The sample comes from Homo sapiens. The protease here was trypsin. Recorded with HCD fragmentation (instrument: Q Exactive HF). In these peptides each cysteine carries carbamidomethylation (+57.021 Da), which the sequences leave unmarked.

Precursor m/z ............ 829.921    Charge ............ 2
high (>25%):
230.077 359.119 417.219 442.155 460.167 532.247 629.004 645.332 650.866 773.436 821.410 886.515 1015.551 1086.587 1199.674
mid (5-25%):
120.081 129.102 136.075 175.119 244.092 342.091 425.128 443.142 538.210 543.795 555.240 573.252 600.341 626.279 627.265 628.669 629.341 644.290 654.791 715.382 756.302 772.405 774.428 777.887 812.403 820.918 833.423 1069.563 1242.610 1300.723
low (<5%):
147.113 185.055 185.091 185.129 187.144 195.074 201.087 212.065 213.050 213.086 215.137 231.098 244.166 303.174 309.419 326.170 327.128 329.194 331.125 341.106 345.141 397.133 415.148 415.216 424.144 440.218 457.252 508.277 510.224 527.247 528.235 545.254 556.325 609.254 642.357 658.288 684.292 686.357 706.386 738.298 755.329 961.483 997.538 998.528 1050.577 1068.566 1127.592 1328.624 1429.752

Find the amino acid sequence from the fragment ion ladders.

The uncharged mass of the precursor at m/z 829.921 (2+) is 1657.827 Da.

Stepping through the y ions from the C-terminus, beginning from water plus a proton (19.018):
y1 175.119: +156.101 = R
y2 303.174: +128.055 = Q
y3 417.219: +114.045 = N
y4 532.247: +115.028 = D
y5 645.332: +113.085 = L/I
y6 773.436: +128.104 = K
y7 886.515: +113.079 = L/I
y8 1015.551: +129.036 = E
y9 1086.587: +71.036 = A
y10 1199.674: +113.087 = L/I
y11 1300.723: +101.049 = T
y12 1429.752: +129.029 = E
What remains between the final y ion and the whole peptide (MH+)? 229.08 = a gap that may be D + N (this step gives no order)

b ions: N-terminus first, starting mass one proton (1.007):
b2 230.077: +229.070 = a gap that may be D + N (this step gives no order)
b3 359.119: +129.042 = E
b4 460.167: +101.048 = T
b5 573.252: +113.085 = L/I
b6 644.290: +71.038 = A
b? 1127.592: +483.302 = an open gap
b? 1242.610: +115.018 = D
Subtracting water and the last b ion from MH+: 398.21 = an open gap

So far the sequence reads {229.070}ETLAELKLDNQR, with masses in place of the unread parts. Read L as L or I.

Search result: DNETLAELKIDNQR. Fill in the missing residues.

- DN: calculated 229.070, observed 229.070
The peptide's calculated mass is 1657.827 Da.

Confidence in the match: 99%
Ions assigned: 175.119 is y1, 303.174 is y2, 417.219 is y3, 532.247 is y4, 645.332 is y5, 773.436 is y6, 886.515 is y7, 1015.551 is y8, 508.277 is y8^2, 1086.587 is y9, 543.795 is y9^2, 1199.674 is y10, 600.341 is y10^2, 1300.723 is y11, 650.866 is y11^2, 1429.752 is y12, 715.382 is y12^2, 772.405 is y13^2, 230.077 is b2, 359.119 is b3, 460.167 is b4, 573.252 is b5, 644.290 is b6, 1127.592 is b10, 1242.610 is b11, 997.538 is y8-18, 998.528 is y8-17, 1068.566 is y9-18, 1069.563 is y9-17, 642.357 is y11-17^2, 706.386 is y12-18^2, 212.065 is b2-18, 213.050 is b2-17, 341.106 is b3-18, 342.091 is b3-17, 442.155 is b4-18, 443.142 is b4-17, 555.240 is b5-18, 626.279 is b6-18, 627.265 is b6-17, 755.329 is b7-18, 756.302 is b7-17, 331.125 is a3, 545.254 is a5, 820.918 is parent-18^2, 821.410 is parent-17^2, 185.129 is int LA, 187.144 is int TL-28, 201.087 is int AE, 213.086 is int ET-18, 215.137 is int TL, 231.098 is int ET, 244.092 is int NE, 327.128 is int NET-18, 345.141 is int NET, 415.216 is int ETLA